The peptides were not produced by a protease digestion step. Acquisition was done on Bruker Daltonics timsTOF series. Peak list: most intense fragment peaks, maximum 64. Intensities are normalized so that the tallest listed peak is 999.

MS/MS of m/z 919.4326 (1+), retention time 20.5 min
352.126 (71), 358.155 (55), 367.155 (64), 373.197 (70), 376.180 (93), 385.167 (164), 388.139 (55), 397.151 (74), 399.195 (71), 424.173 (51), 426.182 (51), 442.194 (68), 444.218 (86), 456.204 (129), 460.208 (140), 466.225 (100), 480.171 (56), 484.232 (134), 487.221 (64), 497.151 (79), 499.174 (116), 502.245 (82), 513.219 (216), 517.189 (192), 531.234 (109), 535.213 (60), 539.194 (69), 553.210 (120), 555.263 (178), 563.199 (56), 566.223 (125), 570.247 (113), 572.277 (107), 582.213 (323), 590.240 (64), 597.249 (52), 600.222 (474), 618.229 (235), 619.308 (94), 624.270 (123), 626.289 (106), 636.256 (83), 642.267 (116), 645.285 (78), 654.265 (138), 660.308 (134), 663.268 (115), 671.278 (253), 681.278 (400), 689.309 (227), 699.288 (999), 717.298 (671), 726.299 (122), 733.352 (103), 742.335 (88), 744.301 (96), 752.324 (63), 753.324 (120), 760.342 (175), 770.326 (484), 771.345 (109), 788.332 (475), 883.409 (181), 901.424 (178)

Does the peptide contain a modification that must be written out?
No, nothing to report.

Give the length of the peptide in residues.
Number of residues: 10.

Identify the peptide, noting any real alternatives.
GEGGSETVAL
Posterior probability: 0.99
Close rivals: -

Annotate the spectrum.
619.308 y(6)+ | 733.352 y(8)+ | 388.139 b(5)+ | 517.189 b(6)+ | 618.229 b(7)+ | 717.298 b(8)+ | 788.332 b(9)+ | 499.174 b(6)-H2O+ | 600.222 b(7)-H2O+ | 699.288 b(8)-H2O+ | 770.326 b(9)-H2O+ | 590.240 a(7)+ | 689.309 a(8)+ | 760.342 a(9)+ | 901.424 precursor-H2O+

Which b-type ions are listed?
b5, b6, b7, b8 and b9.

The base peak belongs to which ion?
m/z: 699.288 | Ion: b(8)-H2O+ | Description: the first 8 residues (GEGGSETV), charge 1+ after loss of water